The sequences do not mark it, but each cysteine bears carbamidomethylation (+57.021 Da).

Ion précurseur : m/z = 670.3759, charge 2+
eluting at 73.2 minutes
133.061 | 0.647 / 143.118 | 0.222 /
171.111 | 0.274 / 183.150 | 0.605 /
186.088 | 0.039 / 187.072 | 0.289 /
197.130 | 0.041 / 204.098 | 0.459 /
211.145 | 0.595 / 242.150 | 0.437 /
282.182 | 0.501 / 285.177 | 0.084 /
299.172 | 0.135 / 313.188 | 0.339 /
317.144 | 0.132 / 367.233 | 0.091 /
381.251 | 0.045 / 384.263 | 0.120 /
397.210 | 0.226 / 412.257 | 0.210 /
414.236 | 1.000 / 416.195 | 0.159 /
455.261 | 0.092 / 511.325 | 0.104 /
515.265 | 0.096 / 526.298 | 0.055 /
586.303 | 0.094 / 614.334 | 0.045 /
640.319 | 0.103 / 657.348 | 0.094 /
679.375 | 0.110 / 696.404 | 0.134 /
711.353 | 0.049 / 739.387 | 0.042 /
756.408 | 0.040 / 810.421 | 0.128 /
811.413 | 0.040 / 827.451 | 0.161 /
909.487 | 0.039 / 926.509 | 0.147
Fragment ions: y1 at 133.061; a2 at 143.118; b2 at 171.111; int(PL-CO) at 183.150; y2-H2O at 186.088; y2-NH3 at 187.072; int(VP) at 197.130; y2 at 204.098; int(PL) at 211.145; b3 at 242.150; int(PLA) at 282.182; y3-H2O at 299.172; b4 at 313.188; int(VPLA) at 381.251; a5 at 384.263; y4-NH3 at 397.210; b5 at 412.257; y4 at 414.236; int(VNAM) at 416.195; b6 at 511.325; b8-NH3 at 679.375; b8 at 696.404; b9-NH3 at 810.421; b9 at 827.451; b10-NH3 at 909.487; b10 at 926.509
Likeliest peptide: GIAAVVNAMVPLAN (firm, 99%)
Precursor mass error: +3.2 ppm
Share of listed intensity explained: 87%
Protein match: Elongation factor G (fusA, Q57CQ5)
Position in protein: 640-653
Species: Brucella abortus
Neutral mass: 1338.737 Da
Peptide ends: one end was not made by the enzyme
Stretches of unproven order: G1-I2, N7-A8, P11-L12

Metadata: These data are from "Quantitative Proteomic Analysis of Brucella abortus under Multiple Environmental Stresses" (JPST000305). The biological material was derived from Brucella abortus. Experimental condition: strain: 104-M; material: cells. Protein cleavage by trypsin. The experiment used Q Exactive as its mass spectrometer.